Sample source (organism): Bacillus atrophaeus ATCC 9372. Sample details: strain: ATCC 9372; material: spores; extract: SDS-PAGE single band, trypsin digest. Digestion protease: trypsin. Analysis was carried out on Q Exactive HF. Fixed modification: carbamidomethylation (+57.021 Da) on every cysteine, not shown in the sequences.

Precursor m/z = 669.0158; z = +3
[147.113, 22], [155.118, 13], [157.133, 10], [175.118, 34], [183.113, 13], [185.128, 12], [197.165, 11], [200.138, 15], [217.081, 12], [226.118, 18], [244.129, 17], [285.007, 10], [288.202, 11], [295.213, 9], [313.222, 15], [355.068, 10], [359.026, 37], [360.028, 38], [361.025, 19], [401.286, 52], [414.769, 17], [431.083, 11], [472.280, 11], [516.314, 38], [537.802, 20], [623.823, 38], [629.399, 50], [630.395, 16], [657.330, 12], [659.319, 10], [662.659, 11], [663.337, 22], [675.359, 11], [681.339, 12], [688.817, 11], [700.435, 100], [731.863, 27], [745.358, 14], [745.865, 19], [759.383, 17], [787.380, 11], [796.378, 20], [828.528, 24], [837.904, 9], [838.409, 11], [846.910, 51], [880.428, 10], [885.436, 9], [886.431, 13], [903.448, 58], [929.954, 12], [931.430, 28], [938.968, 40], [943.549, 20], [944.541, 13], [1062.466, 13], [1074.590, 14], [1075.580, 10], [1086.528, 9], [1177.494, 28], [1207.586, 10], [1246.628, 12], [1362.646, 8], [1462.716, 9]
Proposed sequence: KALTETDGDMDKAIDLLR
Estimated probability: 99%
Next best: n/a
PTMs: none
Theoretical neutral mass: 2004.0198 Da
Intensity explained: 74%
Cleavages seen: 16 of 17
Protein: Elongation factor Ts (tsf, A0ABM5LWE4)
Measured neutral mass: 2004.026 Da
Order taken from the database: G8-D9
Peak assignments:
internal-AL-CO 157.133
y1 175.118
b2-NH3 183.113
internal-AL 185.128
b2 200.138
internal-TD 217.081
internal-DK 244.129
y2 288.202
b3-H2O 295.213
b3 313.222
y3 401.286
y7++ 414.769
y8++ 472.280
y4 516.314
y9++ 537.802
y11++ 623.823
y5 629.399
parent-NH3+++ 663.337
y12++ 681.339
b13++ 688.817
y6 700.435
y13++ 731.863
b14++ 745.358
b14++ 13C 745.865
b7 759.383
y14-H2O++ 787.380
y14++ 796.378
y7 828.528
y15-H2O++ 837.904
y15-NH3++ 838.409
y15++ 846.910
y16++ 903.448
y17-H2O++ 929.954
b9 931.430
y17++ 938.968
y8 943.549
b10 1062.466
y9 1074.590
b11 1177.494
y11 1246.628
y13 1462.716